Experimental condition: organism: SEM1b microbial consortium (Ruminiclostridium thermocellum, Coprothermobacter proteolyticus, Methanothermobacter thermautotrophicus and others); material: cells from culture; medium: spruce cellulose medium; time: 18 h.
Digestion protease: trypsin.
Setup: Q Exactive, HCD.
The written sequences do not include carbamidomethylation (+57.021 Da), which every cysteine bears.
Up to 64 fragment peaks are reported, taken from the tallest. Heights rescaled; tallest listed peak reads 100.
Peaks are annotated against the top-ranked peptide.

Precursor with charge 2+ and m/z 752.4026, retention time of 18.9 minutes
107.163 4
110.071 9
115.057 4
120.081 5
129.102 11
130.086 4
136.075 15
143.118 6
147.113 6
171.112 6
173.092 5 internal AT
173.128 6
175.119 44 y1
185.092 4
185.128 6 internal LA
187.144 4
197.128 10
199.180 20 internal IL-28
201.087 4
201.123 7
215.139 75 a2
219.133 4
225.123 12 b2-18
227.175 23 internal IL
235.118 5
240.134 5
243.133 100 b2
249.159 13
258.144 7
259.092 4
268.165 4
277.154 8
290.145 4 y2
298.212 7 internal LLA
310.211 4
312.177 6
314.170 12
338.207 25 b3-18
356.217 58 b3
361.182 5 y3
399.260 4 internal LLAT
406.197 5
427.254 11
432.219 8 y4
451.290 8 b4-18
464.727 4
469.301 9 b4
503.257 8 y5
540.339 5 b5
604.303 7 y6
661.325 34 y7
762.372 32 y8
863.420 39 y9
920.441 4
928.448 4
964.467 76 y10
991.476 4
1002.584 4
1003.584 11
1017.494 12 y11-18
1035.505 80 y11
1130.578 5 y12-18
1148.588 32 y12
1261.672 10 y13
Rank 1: EILLATTTGTAAADR, near certain, 99%
PTMs: none
Calculated monoisotopic mass: 1502.7940 Da
Precursor error: -2.3 ppm
Backbone bonds with an ion: 13 of 14
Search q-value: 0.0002
Protein's organism: Coprothermobacter proteolyticus
Order taken from the database: E1-I2